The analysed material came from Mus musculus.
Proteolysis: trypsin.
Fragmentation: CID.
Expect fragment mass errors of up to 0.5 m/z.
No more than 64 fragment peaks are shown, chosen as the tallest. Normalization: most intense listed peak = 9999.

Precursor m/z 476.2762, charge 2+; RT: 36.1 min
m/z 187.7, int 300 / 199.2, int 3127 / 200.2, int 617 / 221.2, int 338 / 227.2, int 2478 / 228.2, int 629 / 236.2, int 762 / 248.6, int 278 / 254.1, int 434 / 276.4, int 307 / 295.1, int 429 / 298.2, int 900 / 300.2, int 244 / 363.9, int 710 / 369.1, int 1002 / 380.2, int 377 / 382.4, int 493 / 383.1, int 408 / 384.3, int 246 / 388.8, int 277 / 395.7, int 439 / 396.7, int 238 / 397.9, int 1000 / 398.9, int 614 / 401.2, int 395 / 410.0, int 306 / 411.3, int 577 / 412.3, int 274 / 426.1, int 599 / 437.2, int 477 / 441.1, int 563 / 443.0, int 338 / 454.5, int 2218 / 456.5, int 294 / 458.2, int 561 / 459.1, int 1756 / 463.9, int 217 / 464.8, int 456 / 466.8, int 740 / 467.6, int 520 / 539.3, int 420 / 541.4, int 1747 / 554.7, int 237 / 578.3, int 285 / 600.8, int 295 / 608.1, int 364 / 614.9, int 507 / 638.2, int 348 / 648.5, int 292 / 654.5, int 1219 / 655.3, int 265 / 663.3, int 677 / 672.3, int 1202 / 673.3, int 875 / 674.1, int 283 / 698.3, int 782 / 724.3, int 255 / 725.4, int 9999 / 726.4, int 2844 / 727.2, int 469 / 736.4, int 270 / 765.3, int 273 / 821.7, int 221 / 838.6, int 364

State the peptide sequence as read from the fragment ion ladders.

With m/z 476.2762 and charge 2+, the precursor has a neutral mass of 950.538 Da.

In the y series, reading runs from the C-terminus and begins at water plus a proton (19.018):
y(n) 254.1: +235.1 = a gap, left open
y(n) 369.1: +115.0 = D
y(n) 426.1: +57.0 = G
y(n) 541.4: +115.3 = D
y(n) 654.5: +113.1 = L/I
y(n) 725.4: +70.9 = A
What remains between the final y ion and the whole peptide (MH+)? 226.1 = possibly E + P, or L/I + L/I (order not shown)

Beginning at a proton (1.007), read the b ions from the N-terminus:
b2 227.2: +226.2 = possibly E + P, or L/I + L/I (order not shown)
b3 298.2: +71.0 = A
b4 411.3: +113.1 = L/I
b(n) 698.3: +287.0 = possibly M + R, or T + W (order not shown)
How far from the last b ion to MH+ minus water? 235.2 = a gap, left open

These singly charged ions give only part of the sequence: {226.2}ALDGD{235.1}. Each L may be isoleucine.

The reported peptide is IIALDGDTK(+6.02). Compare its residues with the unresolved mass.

226.2 Da is II, whose residues add up to 226.168.
235.1 Da is TK(+6.02), whose residues add up to 235.163.
Total: 950.538 Da calculated, 950.538 Da from the precursor.

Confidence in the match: 0.99
Assigned peaks: 725.4 -> y7 | 199.2 -> a2 | 726.4 -> y7 isotope | 227.2 -> b2 | 541.4 -> y5 | 654.5 -> y6 | 369.1 -> y3 | 298.2 -> b3 | 698.3 -> b7 | 426.1 -> y4 | 411.3 -> b4 | 254.1 -> y2 | 655.3 -> y6 isotope